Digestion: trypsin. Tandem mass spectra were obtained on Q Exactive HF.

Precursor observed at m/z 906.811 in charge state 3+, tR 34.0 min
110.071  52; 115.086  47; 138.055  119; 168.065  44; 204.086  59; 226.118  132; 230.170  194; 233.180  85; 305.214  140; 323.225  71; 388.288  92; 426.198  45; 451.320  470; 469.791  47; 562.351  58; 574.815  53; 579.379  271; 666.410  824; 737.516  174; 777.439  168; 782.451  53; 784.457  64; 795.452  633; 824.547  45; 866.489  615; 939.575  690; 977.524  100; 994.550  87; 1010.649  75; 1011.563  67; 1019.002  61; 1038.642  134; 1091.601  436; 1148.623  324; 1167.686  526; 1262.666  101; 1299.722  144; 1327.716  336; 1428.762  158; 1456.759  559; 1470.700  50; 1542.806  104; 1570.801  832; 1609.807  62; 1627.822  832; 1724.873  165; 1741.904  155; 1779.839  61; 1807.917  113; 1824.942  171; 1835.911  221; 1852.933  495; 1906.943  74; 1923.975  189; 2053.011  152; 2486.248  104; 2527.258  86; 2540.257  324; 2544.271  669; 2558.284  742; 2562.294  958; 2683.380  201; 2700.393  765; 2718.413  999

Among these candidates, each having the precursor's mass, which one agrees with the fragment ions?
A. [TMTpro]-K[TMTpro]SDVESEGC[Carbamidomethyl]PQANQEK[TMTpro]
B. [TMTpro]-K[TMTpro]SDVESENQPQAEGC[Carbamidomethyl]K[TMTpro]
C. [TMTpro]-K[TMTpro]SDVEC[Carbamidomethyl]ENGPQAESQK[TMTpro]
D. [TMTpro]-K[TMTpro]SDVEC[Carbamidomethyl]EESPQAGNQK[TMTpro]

C, [TMTpro]-K[TMTpro]SDVEC[Carbamidomethyl]ENGPQAESQK[TMTpro].

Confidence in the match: near certain
Annotation: 226.118 (PQ internal) | 305.214 (whole tag) | 426.198 (PQAE internal) | 451.320 (y1) | 562.351 (y2-NH3) | 574.815 (y8²⁺) | 579.379 (y2) | 666.410 (y3) | 737.516 (b1) | 777.439 (y4-H2O) | 795.452 (y4) | 824.547 (b2) | 866.489 (y5) | 939.575 (b3) | 977.524 (y6-NH3) | 994.550 (y6) | 1010.649 (a4) | 1038.642 (b4) | 1091.601 (y7) | 1148.623 (y8) | 1167.686 (b5) | 1262.666 (y9) | 1299.722 (a6) | 1327.716 (b6) | 1428.762 (a7) | 1456.759 (b7) | 1542.806 (a8) | 1570.801 (b8) | 1609.807 (b9-H2O) | 1627.822 (b9) | 1724.873 (b10) | 1779.839 (y13) | 1824.942 (a11) | 1835.911 (b11-NH3) | 1852.933 (b11) | 1906.943 (b12-NH3) | 1923.975 (b12) | 2053.011 (b13) | 2718.413 (parent)